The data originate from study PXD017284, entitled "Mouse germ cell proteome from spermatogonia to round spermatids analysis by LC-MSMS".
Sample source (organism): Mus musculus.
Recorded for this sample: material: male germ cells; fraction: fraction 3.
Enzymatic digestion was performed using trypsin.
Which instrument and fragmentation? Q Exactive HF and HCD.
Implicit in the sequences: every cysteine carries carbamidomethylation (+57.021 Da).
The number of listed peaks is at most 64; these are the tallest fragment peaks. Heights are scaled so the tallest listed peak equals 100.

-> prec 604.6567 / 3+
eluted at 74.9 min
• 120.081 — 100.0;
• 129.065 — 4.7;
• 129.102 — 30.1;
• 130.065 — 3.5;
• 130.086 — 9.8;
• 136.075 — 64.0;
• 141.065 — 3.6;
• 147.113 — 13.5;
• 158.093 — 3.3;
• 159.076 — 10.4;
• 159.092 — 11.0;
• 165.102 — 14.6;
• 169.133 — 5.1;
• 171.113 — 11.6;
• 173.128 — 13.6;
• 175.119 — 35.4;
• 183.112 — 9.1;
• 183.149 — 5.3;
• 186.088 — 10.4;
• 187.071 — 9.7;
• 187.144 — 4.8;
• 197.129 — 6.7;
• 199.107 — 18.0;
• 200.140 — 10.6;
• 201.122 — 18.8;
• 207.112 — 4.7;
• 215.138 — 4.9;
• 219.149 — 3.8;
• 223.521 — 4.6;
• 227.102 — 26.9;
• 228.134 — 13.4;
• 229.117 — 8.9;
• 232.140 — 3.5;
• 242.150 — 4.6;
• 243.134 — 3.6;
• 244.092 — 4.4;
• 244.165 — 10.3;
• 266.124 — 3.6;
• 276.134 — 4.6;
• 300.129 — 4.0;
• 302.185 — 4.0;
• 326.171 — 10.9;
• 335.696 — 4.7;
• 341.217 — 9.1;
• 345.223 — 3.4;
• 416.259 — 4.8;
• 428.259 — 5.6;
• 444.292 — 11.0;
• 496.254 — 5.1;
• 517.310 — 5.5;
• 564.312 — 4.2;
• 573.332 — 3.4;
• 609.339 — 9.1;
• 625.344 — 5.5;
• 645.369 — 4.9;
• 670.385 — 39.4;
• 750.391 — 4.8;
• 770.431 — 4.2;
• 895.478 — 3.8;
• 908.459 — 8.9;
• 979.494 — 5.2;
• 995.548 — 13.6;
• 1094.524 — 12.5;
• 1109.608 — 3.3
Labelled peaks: 136.075 is imm(Y), 670.385 is y6, 175.119 is y1, 995.548 is y9, 444.292 is y4, 326.171 is internal PEV, 186.088 is b2, 335.696 is y6 2+, 300.129 is b3, 232.140 is y2, 573.332 is y5, 345.223 is y3, 158.093 is a2
Best hit: GQNIQLYPEVPEVLGR (confidence 99%)
Chemical formula: C81H130N22O25 | Precursor error: -5.2 ppm | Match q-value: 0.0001 | Source protein: Magnesium-dependent phosphatase 1 (Mdp1, Q9D967) | Position in protein: 42-57 | Observed mass: 1810.948 Da | Order taken from the database: G1-Q2, I4-Y7, P8-V10